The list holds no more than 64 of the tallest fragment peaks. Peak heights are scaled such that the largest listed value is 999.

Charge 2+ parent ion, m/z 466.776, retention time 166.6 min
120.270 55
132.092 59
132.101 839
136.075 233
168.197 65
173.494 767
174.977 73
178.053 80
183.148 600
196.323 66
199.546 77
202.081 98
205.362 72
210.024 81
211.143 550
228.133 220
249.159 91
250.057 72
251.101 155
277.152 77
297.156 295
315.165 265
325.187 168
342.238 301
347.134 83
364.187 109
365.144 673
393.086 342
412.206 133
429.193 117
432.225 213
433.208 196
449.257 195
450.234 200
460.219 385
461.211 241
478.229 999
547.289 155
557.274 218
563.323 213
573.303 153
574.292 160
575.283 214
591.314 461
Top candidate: INSYIPIL
Assignment confidence: 99%
Mods: none; Formula: C45H73N9O12; Cleavages seen: 5 of 7; From protein: V-type proton ATPase subunit d 2 (Atp6v0d2, Q80SY3); Location: 343-350; Species: Mus musculus
Assignments: 132.101 [y1], 136.075 [imm. Y], 183.148 [IP-CO internal], 202.081 [NS internal], 211.143 [IP internal], 228.133 [b2], 249.159 [YI-CO internal], 251.101 [SY internal], 277.152 [YI internal], 297.156 [b3-H2O], 315.165 [b3], 342.238 [y3], 347.134 [NSY-H2O internal], 364.187 [SYI internal], 365.144 [NSY internal], 450.234 [a4], 460.219 [b4-H2O], 478.229 [b4], 573.303 [b5-H2O], 574.292 [b5-NH3], 591.314 [b5]

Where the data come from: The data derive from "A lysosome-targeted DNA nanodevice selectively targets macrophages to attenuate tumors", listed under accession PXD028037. The material is from Mus musculus. Enzymatic digestion was performed using trypsin. Instrument: Orbitrap Fusion Lumos, HCD.